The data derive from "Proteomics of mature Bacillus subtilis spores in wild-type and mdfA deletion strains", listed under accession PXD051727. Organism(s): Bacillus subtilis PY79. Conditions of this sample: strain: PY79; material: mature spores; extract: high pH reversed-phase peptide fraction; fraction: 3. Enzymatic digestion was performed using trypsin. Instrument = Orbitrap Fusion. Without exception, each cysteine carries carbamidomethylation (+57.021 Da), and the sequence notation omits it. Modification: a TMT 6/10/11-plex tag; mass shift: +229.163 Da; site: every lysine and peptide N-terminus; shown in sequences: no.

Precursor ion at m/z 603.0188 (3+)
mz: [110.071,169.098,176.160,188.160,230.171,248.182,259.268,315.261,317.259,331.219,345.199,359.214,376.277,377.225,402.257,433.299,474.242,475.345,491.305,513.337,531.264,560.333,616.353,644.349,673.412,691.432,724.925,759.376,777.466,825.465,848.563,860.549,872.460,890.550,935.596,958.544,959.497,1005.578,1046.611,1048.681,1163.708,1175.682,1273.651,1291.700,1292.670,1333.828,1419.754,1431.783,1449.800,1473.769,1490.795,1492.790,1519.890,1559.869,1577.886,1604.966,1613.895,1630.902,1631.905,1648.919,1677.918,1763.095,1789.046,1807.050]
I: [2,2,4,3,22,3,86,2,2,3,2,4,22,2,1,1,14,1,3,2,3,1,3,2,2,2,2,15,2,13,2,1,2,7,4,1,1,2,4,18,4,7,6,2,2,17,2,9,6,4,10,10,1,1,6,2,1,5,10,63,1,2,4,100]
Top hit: EN(deam)GIDLSKDK 99%
Chemical formula: C70[13C]12H138N15[15N]3O26
Theoretical neutral mass: 1806.0343 Da
Matched intensity: 43%
Backbone bonds with an ion: 9 of 9
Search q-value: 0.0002
Source protein: Chaperone protein DnaK (dnaK, P17820)
Organism: Bacillus subtilis
Residues the ladder does not order: none
Marked peaks:
| m/z | ion |
|---|---|
| 230.171 | tag ion |
| 331.219 | a_1 |
| 359.214 | b_1 |
| 376.277 | y_1 |
| 474.242 | b_2 |
| 491.305 | y_2 |
| 531.264 | b_3 |
| 616.353 | a_4 |
| 644.349 | b_4 |
| 673.412 | int. DLSK |
| 724.925 | y_9²⁺ |
| 759.376 | b_5 |
| 848.563 | y_3 |
| 872.460 | b_6 |
| 935.596 | y_4 |
| 959.497 | b_7 |
| 1048.681 | y_5 |
| 1163.708 | y_6 |
| 1431.783 | b_9 |
| 1807.050 | p |